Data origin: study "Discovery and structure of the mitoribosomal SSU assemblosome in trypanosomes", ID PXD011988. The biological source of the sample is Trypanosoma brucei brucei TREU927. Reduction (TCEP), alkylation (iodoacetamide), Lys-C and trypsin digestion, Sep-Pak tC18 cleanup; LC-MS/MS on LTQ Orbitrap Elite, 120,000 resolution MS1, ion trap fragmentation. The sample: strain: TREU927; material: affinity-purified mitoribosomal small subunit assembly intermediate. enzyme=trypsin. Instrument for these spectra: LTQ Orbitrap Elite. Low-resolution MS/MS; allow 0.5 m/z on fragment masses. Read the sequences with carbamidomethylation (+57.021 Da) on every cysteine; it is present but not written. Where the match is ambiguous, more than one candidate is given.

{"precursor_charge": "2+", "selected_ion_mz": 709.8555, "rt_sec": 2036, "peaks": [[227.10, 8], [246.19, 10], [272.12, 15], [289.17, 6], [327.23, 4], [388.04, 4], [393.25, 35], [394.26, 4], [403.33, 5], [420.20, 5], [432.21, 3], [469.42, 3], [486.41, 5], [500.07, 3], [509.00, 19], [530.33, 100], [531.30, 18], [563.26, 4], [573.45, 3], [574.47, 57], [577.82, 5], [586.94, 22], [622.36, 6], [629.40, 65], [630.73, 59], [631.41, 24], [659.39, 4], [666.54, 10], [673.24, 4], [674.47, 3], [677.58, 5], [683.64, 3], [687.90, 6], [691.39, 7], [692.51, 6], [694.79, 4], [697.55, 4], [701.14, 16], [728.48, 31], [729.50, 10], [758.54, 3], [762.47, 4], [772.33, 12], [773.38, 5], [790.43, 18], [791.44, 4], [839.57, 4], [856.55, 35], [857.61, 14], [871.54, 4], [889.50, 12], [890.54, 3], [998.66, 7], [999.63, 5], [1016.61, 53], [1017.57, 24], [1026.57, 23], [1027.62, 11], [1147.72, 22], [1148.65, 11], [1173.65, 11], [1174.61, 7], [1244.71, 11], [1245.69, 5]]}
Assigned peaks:
246.19 y2 +AR
393.25 y3 +F
530.33 y4 +H
629.40 y5 +V
728.48 y6 +V
856.55 y7 +Q
1016.61 y8 +C
509.00 y8^2
1147.72 y9 +M
574.47 y9^2
630.73 y10^2 +L
666.54 y11^2 +A
272.12 b3 +SAL
403.33 b4 +M
563.26 b5 +C
691.39 b6 +Q
790.43 b7 +V
889.50 b8 +V
1026.57 b9 +H
1173.65 b10 +F
1244.71 b11 +A
839.57 y7-NH3
772.33 b7-H2O
871.54 b8-H2O
762.47 a7
701.14 p-H2O^2
394.26 y3+i
531.30 y4+i
729.50 y6+i
791.44 b7+i
857.61 y7+i
890.54 b8+i
1017.57 y8+i
1027.62 b9+i
1148.65 y9+i
1174.61 b10+i
1245.69 b11+i
Suggested sequence: SALMCQVVHFAR
Reliability: 99%
Also possible: none found
Elemental formula: C61H99N19O16S2
Calculated monoisotopic mass: 1417.6959 Da
Error: +0.4 ppm
Protein's organism: Trypanosoma brucei
Precursor neutral mass: 1417.696 Da
Stretches of unproven order: none